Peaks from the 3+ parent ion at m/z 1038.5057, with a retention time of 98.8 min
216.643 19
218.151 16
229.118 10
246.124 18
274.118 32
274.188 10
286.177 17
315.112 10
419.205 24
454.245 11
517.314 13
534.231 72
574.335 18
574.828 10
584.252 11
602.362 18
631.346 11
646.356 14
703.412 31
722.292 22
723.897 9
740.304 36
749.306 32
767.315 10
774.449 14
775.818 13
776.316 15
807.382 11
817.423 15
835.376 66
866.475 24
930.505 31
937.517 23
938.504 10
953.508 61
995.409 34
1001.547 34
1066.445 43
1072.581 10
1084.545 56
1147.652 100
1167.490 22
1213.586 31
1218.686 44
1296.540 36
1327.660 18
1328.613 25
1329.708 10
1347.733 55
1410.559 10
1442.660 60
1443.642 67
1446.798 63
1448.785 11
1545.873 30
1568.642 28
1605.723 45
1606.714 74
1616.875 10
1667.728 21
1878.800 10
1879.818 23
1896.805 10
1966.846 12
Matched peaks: 218.151 (y2 +AK), 517.314 (y4 +WL), 646.356 (y5 +E), 774.449 (y6 +K), 937.517 (y7 +Y), 1147.652 (y9 +PI), 574.335 (y9(2+)), 1218.686 (y10 +A), 1347.733 (y11 +E), 1446.798 (y12 +V), 723.897 (y12(2+)), 1545.873 (y13 +V), 419.205 (b3 +RFD), 534.231 (b4 +N[Deamidated]), 722.292 (b6 +GM), 835.376 (b7 +I), 995.409 (b8 +C[Carbamidomethyl]), 1066.445 (b9 +A), 1167.490 (b10 +T), 584.252 (b10(2+)), 1296.540 (b11 +E), 1410.559 (b12 +N), 749.306 (b13(2+) +S), 1568.642 (b14 +A), 1667.728 (b15 +V), 1966.846 (b18 +VEA), 1329.708 (y11-18), 740.304 (b13-18(2+)), 775.818 (b14-18(2+)), 776.316 (b14-17(2+)), 1878.800 (b17-17), 807.382 (a7), 229.118 (int VE), 631.346 (int PIYKE), 817.423 (int PIYKEW)
Best candidate: RFDN[Deamidated]GMIC[Carbamidomethyl]ATENSAVVEAPIYKEWLAK (99%)
Calculated mass: 3112.4998 Da
Explained intensity: 55%
Bond coverage: 20 of 26
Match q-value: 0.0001
Protein's organism: Streptococcus mutans
Precursor neutral mass: 3112.495 Da

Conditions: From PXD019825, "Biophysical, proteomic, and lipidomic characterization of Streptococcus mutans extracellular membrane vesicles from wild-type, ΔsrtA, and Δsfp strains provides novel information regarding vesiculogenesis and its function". Taxon: Streptococcus mutans serotype C. Sample conditions: material: cytoplasmic membrane; medium: Terleckyj defined medium; genotype: srtA deletion. Digested with trypsin. For these measurements the instrument was Q Exactive HF.